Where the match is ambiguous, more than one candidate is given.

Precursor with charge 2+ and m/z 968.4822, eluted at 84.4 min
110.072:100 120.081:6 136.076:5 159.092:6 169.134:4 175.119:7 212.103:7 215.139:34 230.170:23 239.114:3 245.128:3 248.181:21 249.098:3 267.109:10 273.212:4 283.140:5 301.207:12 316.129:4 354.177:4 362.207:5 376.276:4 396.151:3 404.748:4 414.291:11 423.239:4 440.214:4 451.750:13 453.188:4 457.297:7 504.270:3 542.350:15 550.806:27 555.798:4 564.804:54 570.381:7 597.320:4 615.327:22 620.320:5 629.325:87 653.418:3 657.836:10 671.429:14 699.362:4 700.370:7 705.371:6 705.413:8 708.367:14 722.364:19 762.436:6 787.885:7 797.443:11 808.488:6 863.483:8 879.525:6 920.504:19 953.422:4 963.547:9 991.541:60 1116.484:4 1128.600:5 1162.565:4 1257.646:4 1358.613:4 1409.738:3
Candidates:
1) (+229.16)-AIQYGTGAHEWMFPV, 99%
Precursor mass error: -2.8 ppm; Intensity explained: 69%; Bonds covered: 13 of 14; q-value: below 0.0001; Protein match: Branched-chain-amino-acid aminotransferase (BCAT2, A0A9L0R403); Residues: 466-480; Organism: Equus caballus; Residues whose order the peaks leave open: P14-V15
Marked peaks: imm H at 110.072; b10++ at 629.325; b8 at 991.541; b9++ at 564.804; y2 at 215.139; whole tag at 230.170; b7 at 920.504; b11++ at 722.364; b3 at 542.350; b1 at 301.207; b2 at 414.291; internal HE at 267.109; a8 at 963.547; b6 at 863.483; b4 at 705.413; b12++ at 787.885; b5 at 762.436; imm W at 159.092; imm F at 120.081; b10-H2O++ at 620.320; y3 at 362.207; b9 at 1128.600; imm Y at 136.076; b10 at 1257.646; a1 at 273.212; b9-H2O++ at 555.798; internal EW at 316.129; internal HEW at 453.188; internal FP at 245.128; internal HE-H2O at 249.098; internal HE-CO at 239.114
Another precursor seems to contribute: (+229.16)-NIITHAPNLDNIELYWNSYNNR/3 at m/z 968.49, with y1 at 175.119; b2 at 457.297; b3 at 570.381; b4 at 671.429; b5 at 808.488; b6 at 879.525; y7 at 953.422; y8 at 1116.484; y10 at 1358.613

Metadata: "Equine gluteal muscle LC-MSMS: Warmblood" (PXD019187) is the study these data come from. The sample derives from Equus caballus. The enzyme used for digestion was trypsin. Tandem mass spectra were obtained on Q Exactive HF.